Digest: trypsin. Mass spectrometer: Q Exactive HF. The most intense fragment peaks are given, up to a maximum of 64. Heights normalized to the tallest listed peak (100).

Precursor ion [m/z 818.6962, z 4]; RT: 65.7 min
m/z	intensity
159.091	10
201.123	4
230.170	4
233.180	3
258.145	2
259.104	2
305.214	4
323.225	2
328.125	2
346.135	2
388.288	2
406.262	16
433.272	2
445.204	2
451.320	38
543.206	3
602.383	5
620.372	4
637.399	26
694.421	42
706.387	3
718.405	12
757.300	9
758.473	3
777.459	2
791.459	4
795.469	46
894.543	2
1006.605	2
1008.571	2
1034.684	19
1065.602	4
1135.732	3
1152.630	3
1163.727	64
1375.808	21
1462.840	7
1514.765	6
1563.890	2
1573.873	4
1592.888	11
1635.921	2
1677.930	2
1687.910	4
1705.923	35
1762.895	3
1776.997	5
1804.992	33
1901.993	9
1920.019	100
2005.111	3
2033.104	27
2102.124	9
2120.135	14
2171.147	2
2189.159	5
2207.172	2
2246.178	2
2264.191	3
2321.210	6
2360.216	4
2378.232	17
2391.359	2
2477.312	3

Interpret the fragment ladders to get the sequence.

The precursor appears at m/z 818.6962 with charge 4+; its neutral mass is 3270.756 Da.

y series (read from the C-terminus; start 19.018, water plus a proton):
y1 451.320: +432.302 = K(+304.21)
y2 637.399: +186.079 = W
y3 694.421: +57.022 = G
y4 795.469: +101.048 = T
y5 894.543: +99.074 = V
y? 1008.571: +114.028 = possibly N, or G + G
y? 1065.602: +57.031 = G
y? 1152.630: +87.028 = S
MH+ minus the last y ion: 2119.13 = a gap that this step does not resolve

b-ion series, N-terminus onward, starting at 1.007 (a proton):
b1 406.262: +405.255 = T with the terminal +304.21
b3 602.383: +196.121 = perhaps P + V (order unknown)
b4 1034.684: +432.301 = K(+304.21)
b5 1163.727: +129.043 = E
b7 1375.808: +212.081 = perhaps D + P (order unknown)
b8 1462.840: +87.032 = S
b10 1705.923: +243.083 = perhaps D + Q, or E + N, or G + W (order unknown)
b11 1804.992: +99.069 = V
b12 1920.019: +115.027 = D
b13 2033.104: +113.085 = L/I
b14 2120.135: +87.031 = S
b15 2207.172: +87.037 = S
b16 2264.191: +57.019 = G
b17 2321.210: +57.019 = G
b18 2378.232: +57.022 = G
b19 2477.312: +99.080 = V

Partial sequence: (tmtpro)-T(196.121 Da)K(tmtpro)E(212.081 Da)S(243.083 Da)VDLSSGGGVTGWK(tmtpro). I and L are not distinguished.

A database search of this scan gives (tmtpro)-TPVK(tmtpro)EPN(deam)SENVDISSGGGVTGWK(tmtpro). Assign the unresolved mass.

PV accounts for the 196.121 gap (calc. 196.121).
PN(deam) accounts for the 212.081 gap (calc. 212.080).
EN accounts for the 243.083 gap (calc. 243.086).
The peptide's calculated mass is 3270.755 Da.

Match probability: 98%
Fragment matches: 1920.019 = b12 | 1163.727 = b5 | 795.469 = y4 | 694.421 = y3 | 451.320 = y1 | 1705.923 = b10 | 1804.992 = b11 | 2033.104 = b13 | 637.399 = y2 | 1375.808 = b7 | 1034.684 = b4 | 2378.232 = b18 | 406.262 = b1 | 2120.135 = b14 | 159.091 = imm W | 1901.993 = b12-H2O | 2102.124 = b14-H2O | 1462.840 = b8 | 2321.210 = b17 | 1776.997 = a11 | 602.383 = b3 | 2189.159 = b15-H2O | 620.372 = y2-NH3 | 2360.216 = b18-H2O | 1687.910 = b10-H2O | 305.214 = intact tag | 1573.873 = b9-H2O | 1065.602 = y8 | 201.123 = int(IS) | 2005.111 = a13 | 1135.732 = a5 | 2264.191 = b16 | 543.206 = int(PN(deam)SEN) | 2477.312 = b19 | 758.473 = int(PVK(tmtpro)E) | 1152.630 = y9 | 894.543 = y5 | 2207.172 = b15 | 1677.930 = a10 | 777.459 = y4-H2O | 2246.178 = b16-H2O | 259.104 = int(SGGG) | 1008.571 = y7 | 258.145 = int(GVT)